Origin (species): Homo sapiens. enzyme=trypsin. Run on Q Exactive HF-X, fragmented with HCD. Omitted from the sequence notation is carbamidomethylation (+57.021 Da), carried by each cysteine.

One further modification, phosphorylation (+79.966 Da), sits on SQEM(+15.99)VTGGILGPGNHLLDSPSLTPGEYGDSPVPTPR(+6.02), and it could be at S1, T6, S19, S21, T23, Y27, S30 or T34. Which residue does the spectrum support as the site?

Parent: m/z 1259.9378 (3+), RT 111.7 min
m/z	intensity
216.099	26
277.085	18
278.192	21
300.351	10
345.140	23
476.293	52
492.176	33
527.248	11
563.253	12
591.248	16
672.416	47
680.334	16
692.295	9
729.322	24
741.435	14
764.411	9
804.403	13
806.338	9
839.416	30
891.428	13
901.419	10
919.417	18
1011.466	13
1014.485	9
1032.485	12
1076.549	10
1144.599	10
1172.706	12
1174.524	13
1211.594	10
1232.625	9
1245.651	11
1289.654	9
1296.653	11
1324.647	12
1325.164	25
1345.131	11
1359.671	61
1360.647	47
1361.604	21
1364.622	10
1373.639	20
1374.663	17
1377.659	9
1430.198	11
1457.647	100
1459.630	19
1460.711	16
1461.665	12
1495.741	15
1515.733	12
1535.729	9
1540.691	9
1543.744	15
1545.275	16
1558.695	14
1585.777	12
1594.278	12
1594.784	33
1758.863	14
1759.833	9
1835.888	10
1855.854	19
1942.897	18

The fragment evidence, y(7) at 839.416 and y(9) at 1011.466, agrees with S30 but not with Y27. A fit to y(4) at 476.293 and y(6) at 672.416 is obtained with S30 and not with T34. On the basis of y(13)(2+) at 729.322, y(7) at 839.416 and y(13) at 1457.647, the site that fits is S30, not T23. SQEM(+15.99)VTGGILGPGNHLLDSPSLTPGEYGDS(+79.97)PVPTPR(+6.02), modified at S30.

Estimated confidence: secure, 99%
Peak assignments: 278.19 -> y(2) | 476.29 -> y(4) | 672.42 -> y(6) | 839.42 -> y(7) | 1011.47 -> y(9) | 1174.52 -> y(10) | 1457.65 -> y(13) | 729.32 -> y(13)(2+) | 1558.70 -> y(14) | 1855.85 -> y(17) | 1942.90 -> y(18) | 1345.13 -> y(25)(2+) | 1373.64 -> y(26)(2+) | 1430.20 -> y(27)(2+) | 1543.74 -> y(30)(2+) | 1594.28 -> y(31)(2+) | 216.10 -> b(2) | 345.14 -> b(3) | 492.18 -> b(4) | 591.25 -> b(5) | 692.30 -> b(6) | 806.34 -> b(8) | 919.42 -> b(9) | 804.40 -> b(16)(2+) | 1835.89 -> b(18) | 741.44 -> y(7)-98 | 1076.55 -> y(10)-98 | 1359.67 -> y(13)-98 | 680.33 -> y(13)-98(2+) | 1460.71 -> y(14)-98 | 1540.69 -> y(14)-18 | 1324.65 -> y(26)-98(2+) | 1364.62 -> y(26)-18(2+) | 1545.28 -> y(31)-98(2+) | 1585.78 -> y(31)-17(2+) | 527.25 -> b(5)-64 | 901.42 -> b(9)-18 | 1014.49 -> b(10)-18 | 1461.67 -> b(29)-17(2+) | 563.25 -> a(5) | 891.43 -> a(9) | 277.09 -> int EM(+15.99) | 1594.78 -> y(31)(2+) M+1